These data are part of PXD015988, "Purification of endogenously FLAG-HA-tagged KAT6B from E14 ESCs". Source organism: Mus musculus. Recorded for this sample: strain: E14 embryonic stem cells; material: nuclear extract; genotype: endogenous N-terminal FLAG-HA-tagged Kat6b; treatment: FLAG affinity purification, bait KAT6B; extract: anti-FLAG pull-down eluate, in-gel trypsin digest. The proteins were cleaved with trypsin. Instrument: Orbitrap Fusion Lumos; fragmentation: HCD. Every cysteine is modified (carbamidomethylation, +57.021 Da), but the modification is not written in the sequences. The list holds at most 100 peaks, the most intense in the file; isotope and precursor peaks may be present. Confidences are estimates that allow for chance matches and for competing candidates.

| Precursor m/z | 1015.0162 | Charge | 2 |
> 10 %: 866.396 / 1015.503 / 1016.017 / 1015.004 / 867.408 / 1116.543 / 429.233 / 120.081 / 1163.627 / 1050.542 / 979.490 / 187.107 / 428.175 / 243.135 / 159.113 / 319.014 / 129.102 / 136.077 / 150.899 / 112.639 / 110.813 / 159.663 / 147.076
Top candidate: SVIELEELHLPDSCFLK
Assignment confidence: 90%
Modified residues: only the fixed ones
Precursor error: -2.9 ppm
Cleavages seen: 5 of 16
Protein: Protein CMSS1 (Cmss1, Q9CZT6)
Residues whose order the peaks leave open: S1-V2, I3-E4, L5-L8, P11-K17
Labelled peaks: [(120.081, "F immonium"), (129.102, "y1-H2O"), (159.113, "a2"), (187.107, "b2"), (243.135, "internal IE"), (429.233, "b4"), (866.396, "y7"), (979.490, "y8"), (1050.542, "b9"), (1116.543, "y9"), (1163.627, "b10")]